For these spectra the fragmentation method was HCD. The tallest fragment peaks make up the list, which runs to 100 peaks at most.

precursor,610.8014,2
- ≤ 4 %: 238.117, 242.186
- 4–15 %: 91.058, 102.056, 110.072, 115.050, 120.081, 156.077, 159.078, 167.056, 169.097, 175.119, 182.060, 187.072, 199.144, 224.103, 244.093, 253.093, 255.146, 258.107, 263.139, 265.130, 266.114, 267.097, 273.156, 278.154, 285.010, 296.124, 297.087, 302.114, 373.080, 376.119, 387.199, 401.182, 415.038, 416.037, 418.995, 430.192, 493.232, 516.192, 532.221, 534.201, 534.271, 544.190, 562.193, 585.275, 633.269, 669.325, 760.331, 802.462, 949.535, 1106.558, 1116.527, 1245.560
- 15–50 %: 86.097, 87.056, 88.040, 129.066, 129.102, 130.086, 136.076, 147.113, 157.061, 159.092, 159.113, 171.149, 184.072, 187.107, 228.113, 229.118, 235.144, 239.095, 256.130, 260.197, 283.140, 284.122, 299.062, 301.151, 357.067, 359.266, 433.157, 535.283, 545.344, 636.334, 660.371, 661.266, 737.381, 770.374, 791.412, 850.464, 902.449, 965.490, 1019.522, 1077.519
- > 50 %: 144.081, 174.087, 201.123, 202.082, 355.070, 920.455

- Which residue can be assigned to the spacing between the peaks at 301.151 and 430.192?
  The observed gap, 129.041, agrees with the residue mass of glutamate (E), 129.043.

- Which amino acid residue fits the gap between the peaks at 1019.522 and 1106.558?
  It works out to 87.036, which fits serine (S) (residue mass 87.032).

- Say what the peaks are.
  y1 (147.113) | y2 (260.197) | y3 (359.266) | y4 (545.344) | y5 (660.371) | y6 (791.412) | y7 (920.455) | y8 (1019.522) | y9 (1106.558) | b2 (202.082) | b3 (301.151) | b4 (430.192) | y1-H2O (129.102) | y1-NH3 (130.086) | y2-H2O (242.186) | y7-H2O (902.449) | b2-H2O (184.072) | b3-H2O (283.140) | b3-NH3 (284.122) | a1 (87.056) | a2 (174.087) | a3 (273.156) | internal EMD (376.119) | internal DWV (401.182) | internal MDW (433.157) | internal MDWV (532.221) | internal EMDW (562.193) | L/I immonium (86.097) | D immonium (88.040) | E immonium (102.056) | W immonium (159.092)

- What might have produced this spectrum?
  NSVEMDWVLK (very high)

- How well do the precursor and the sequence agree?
  Since the calculated m/z is 610.8026, the error works out to -2.0 ppm.

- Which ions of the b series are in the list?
  b2, b3 and b4.

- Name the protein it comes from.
  Heterogeneous nuclear ribonucleoprotein H2 (HNRNPH2, P55795), residues 89 to 98.

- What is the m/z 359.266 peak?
  The signal at m/z 359.266 corresponds to y3, namely the last 3 residues (VLK), charge 1+.